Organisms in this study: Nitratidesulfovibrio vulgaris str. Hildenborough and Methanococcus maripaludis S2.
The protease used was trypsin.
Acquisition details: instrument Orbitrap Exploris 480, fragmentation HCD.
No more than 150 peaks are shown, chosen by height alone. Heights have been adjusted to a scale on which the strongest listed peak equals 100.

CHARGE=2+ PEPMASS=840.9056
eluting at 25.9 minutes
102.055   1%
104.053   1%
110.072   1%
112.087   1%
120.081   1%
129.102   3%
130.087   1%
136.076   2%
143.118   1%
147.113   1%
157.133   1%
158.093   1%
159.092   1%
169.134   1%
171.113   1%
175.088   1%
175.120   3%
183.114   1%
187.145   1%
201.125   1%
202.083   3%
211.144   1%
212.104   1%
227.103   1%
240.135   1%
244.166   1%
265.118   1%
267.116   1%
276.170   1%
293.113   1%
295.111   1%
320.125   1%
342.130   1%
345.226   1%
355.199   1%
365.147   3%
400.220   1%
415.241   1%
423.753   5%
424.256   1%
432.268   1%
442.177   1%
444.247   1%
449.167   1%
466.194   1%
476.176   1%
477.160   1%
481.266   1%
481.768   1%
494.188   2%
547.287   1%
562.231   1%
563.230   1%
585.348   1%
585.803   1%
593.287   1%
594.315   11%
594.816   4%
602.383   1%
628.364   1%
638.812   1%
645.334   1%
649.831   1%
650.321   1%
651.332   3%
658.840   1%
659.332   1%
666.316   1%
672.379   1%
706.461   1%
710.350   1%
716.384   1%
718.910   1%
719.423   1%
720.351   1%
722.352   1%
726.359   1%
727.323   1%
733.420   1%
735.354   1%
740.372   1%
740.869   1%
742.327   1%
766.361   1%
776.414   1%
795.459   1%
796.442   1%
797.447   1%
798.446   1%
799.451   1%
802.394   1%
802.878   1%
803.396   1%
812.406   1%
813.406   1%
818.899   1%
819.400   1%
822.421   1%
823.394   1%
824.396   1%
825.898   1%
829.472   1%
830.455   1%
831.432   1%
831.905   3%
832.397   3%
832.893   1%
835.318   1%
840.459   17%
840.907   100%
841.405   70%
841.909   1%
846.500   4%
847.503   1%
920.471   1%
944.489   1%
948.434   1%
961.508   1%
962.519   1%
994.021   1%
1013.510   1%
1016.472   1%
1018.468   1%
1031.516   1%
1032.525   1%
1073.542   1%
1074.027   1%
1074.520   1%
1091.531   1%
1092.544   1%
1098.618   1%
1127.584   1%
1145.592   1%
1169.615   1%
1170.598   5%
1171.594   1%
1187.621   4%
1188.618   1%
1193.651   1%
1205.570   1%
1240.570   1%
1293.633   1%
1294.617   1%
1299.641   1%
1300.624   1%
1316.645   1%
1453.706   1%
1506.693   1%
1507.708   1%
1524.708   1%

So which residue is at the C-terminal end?
Arginine, written R.

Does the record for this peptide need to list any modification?
No, nothing to report.

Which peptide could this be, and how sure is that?
SNYEPEDIMAVTRR
Posterior probability: 99%

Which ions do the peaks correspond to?
175.120 [y1], 432.268 [y3], 602.383 [y5], 733.420 [y6], 846.500 [y7], 423.753 [y7^2+], 481.266 [y8^2+], 1187.621 [y10], 594.315 [y10^2+], 658.840 [y11^2+], 740.372 [y12^2+], 202.083 [b2], 365.147 [b3], 494.188 [b4], 835.318 [b7], 1506.693 [b13], 158.093 [y1-NH3], 415.241 [y3-NH3], 585.348 [y5-NH3], 716.384 [y6-NH3], 829.472 [y7-NH3], 944.489 [y8-NH3], 1073.542 [y9-NH3], 1169.615 [y10-H2O], 1170.598 [y10-NH3], 585.803 [y10-NH3^2+], 1299.641 [y11-NH3], 649.831 [y11-H2O^2+], 650.321 [y11-NH3^2+], 476.176 [b4-H2O], 477.160 [b4-NH3], 466.194 [a4], 831.905 [prec-H2O^2+], 832.397 [prec-NH3^2+], 840.907 [prec^2+], 143.118 [int(AV-CO)], 171.113 [int(AV)], 183.114 [int(VT-H2O)], 201.125 [int(VT)], 227.103 [int(EP)], 265.118 [int(YE-CO)], 293.113 [int(YE)], 342.130 [int(PED)], 102.055 [imm. E], 104.053 [imm. M], 112.087 [imm. R-NH3], 136.076 [imm. Y], 424.256 [y7^2+ iso1], 481.768 [y8^2+ iso1], 594.816 [y10^2+ iso1], 740.869 [y12^2+ iso1], 832.893 [prec-NH3^2+ iso1], 841.405 [prec^2+ iso1], 841.909 [prec^2+ iso2], 847.503 [y7 iso1], 1171.594 [y10-NH3 iso1], 1188.618 [y10 iso1], 1507.708 [b13 iso1]